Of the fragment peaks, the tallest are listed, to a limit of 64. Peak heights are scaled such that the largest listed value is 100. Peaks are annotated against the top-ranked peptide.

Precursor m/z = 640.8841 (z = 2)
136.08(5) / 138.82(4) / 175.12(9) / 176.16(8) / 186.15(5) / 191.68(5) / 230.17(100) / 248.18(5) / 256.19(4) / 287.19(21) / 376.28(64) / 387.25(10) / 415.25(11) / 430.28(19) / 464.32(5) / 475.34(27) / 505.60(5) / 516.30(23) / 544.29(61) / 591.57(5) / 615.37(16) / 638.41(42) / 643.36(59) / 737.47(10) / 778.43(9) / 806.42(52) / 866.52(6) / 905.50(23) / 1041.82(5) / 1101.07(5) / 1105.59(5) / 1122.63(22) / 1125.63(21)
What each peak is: y1+ (376.28); y2+ (475.34); y3+ (638.41); y4+ (737.47); y5+ (866.52); b1+ (287.19); b2+ (415.25); b3+ (544.29); b4+ (643.36); b5+ (806.42); b6+ (905.50); a2+ (387.25); a3+ (516.30); a4+ (615.37); a5+ (778.43); immonium Y (136.08); cleaved tag (230.17)
ID: [+229.1629]-GQEVYVK[+229.1629] (99%)
Modifications: a TMT 6/10/11-plex tag on the N-terminus and a TMT 6/10/11-plex tag on K7; Matched intensity: 80%; Protein's organism: Homo sapiens; Measured neutral mass: 1279.754 Da

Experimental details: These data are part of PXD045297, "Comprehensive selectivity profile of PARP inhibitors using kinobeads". Sample origin: Homo sapiens. Sample conditions: material: lysate mix of HEK293, K-562, HepG2 cells and placenta; method: kinobeads pull-down, TMT labelled. The enzyme used for digestion was trypsin.